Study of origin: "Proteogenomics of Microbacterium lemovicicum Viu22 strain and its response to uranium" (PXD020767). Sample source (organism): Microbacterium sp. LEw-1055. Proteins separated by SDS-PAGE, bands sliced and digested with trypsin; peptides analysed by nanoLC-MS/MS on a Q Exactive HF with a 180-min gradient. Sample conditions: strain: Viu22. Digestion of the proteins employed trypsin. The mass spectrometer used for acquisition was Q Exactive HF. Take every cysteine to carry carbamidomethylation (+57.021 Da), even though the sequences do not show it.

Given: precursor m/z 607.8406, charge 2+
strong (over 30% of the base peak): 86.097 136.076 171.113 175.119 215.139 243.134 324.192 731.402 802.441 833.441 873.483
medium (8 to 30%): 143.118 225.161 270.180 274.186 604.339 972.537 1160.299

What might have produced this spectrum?
EIVAAGTLGEVR
ID confidence: secure

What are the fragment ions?
175.12 y1
274.19 y2
731.40 y7
802.44 y8
873.48 y9
972.54 y10
243.13 b2
324.19 b3-H2O
215.14 a2
143.12 internal-VA-CO
171.11 internal-VA
86.10 immonium L/I

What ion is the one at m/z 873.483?
m/z 873.483 is y9: the last 9 residues (AAGTLGEVR), charge 1+.

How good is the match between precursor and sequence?
Theoretical m/z = 607.8406, thus error = 0.0 ppm.